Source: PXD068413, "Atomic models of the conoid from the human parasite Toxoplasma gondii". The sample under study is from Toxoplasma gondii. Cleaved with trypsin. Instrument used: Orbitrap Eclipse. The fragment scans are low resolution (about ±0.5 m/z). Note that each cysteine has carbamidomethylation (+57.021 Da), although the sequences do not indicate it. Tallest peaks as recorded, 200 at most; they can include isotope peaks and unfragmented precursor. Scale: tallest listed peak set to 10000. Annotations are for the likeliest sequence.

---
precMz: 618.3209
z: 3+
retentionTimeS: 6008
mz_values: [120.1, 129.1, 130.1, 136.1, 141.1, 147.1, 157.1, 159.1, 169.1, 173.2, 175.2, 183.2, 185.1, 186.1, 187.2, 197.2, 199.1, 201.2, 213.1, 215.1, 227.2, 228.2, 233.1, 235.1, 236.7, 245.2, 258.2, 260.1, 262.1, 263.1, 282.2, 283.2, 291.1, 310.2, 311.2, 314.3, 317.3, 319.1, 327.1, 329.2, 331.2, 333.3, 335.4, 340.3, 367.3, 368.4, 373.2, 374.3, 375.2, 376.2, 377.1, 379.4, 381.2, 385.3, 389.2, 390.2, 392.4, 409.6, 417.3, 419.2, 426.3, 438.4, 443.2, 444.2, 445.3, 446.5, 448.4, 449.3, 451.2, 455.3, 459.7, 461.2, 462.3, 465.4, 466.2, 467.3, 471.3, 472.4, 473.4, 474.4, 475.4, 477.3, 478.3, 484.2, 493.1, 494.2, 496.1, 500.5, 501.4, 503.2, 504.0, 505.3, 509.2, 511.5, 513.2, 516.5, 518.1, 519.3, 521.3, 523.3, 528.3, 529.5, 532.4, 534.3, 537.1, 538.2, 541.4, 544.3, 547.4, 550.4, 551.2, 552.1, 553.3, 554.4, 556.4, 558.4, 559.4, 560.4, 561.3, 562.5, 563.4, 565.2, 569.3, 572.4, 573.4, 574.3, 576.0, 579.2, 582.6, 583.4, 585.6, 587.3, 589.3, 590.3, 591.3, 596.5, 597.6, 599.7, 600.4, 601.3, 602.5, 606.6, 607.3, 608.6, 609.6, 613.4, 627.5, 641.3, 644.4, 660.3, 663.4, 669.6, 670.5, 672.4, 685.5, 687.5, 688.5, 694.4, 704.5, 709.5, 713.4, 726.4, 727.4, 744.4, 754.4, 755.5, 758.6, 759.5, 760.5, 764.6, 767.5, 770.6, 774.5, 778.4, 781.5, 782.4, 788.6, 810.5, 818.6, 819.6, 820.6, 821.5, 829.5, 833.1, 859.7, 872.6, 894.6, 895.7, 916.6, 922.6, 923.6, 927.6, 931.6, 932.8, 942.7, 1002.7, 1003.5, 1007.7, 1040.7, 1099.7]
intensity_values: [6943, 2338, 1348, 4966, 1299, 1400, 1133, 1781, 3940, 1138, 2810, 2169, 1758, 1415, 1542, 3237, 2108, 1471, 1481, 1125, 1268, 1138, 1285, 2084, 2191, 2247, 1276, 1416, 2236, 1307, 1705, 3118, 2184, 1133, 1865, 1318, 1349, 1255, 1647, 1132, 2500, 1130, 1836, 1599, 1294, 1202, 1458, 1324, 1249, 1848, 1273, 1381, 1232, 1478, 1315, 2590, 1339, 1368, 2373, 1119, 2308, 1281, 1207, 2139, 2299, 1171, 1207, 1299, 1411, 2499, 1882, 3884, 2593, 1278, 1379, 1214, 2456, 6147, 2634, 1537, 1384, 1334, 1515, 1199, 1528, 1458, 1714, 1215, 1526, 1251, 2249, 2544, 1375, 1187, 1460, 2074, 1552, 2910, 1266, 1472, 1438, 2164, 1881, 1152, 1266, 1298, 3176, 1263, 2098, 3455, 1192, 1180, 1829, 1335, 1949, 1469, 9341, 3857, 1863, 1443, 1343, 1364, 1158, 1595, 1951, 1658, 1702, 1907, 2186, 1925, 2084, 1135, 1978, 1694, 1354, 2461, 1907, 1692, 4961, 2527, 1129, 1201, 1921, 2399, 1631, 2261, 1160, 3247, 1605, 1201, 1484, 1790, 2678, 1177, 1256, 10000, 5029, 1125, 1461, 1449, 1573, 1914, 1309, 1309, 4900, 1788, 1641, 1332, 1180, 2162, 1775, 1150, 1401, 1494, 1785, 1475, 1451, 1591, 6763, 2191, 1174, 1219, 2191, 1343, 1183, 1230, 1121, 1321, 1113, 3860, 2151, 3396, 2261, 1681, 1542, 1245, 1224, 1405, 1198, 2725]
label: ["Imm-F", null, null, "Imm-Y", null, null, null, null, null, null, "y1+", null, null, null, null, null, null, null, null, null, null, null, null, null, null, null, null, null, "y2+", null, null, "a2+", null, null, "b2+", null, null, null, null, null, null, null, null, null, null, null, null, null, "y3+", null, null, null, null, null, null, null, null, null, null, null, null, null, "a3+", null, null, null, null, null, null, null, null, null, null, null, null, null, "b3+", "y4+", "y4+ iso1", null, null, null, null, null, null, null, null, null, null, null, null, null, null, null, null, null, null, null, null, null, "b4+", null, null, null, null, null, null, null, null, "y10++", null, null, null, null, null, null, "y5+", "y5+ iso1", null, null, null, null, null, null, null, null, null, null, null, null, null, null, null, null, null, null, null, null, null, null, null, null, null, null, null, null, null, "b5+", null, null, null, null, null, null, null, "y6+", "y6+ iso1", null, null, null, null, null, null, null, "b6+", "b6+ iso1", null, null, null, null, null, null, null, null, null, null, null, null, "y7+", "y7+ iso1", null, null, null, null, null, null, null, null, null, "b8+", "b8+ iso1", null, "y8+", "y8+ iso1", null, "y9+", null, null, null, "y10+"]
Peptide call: FYCGLLPALMQSPLSR (prob. 99%)
Modifications: only the fixed ones
Calculated mass: 1851.9375 Da
Share of listed intensity explained: 26%
Bond coverage: 14 of 15
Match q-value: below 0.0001
Protein: MC family transporter, putative (TGME49_208790, A0A125YYK4)
Organism: Toxoplasma gondii
Stretches of unproven order: F1-Y2